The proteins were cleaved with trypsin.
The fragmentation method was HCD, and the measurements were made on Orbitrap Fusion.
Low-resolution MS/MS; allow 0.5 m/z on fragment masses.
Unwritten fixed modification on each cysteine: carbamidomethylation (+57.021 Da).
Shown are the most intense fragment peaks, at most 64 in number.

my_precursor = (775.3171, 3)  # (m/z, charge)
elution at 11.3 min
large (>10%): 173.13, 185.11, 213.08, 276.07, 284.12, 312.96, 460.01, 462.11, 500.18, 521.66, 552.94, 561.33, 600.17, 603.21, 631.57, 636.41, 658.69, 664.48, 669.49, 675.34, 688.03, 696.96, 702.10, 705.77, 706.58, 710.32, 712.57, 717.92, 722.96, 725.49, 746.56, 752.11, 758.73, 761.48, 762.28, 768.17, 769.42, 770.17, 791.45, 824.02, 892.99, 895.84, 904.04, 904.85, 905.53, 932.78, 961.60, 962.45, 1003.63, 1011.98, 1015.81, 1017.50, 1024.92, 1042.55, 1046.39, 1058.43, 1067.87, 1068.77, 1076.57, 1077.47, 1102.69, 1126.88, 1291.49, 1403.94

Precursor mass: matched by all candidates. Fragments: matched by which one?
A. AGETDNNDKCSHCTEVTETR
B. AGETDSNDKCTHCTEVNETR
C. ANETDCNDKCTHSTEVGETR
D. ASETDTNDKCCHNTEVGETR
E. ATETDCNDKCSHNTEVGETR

Option E. b and y ions with a match: 5 for A, 8 for B, 7 for C, 11 for D and 16 for E.

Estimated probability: 99%
Peaks accounted for:
* 173.13 = b2
* 276.07 = y2
* 284.12 = b3-18
* 462.11 = y4
* 500.18 = b5-18
* 561.33 = y5
* 603.21 = y15(3+)
* 636.41 = y11-18(2+)
* 675.34 = y17(3+)
* 710.32 = b12(2+)
* 752.11 = y19(3+)
* 791.45 = y7
* 824.02 = y14(2+)
* 904.04 = y15(2+)
* 905.53 = y8
* 961.60 = y16(2+)
* 1011.98 = y17(2+)
* 1017.50 = b9-18
* 1024.92 = b18(2+)
* 1042.55 = y9
* 1076.57 = y18(2+)
* 1126.88 = y19(2+)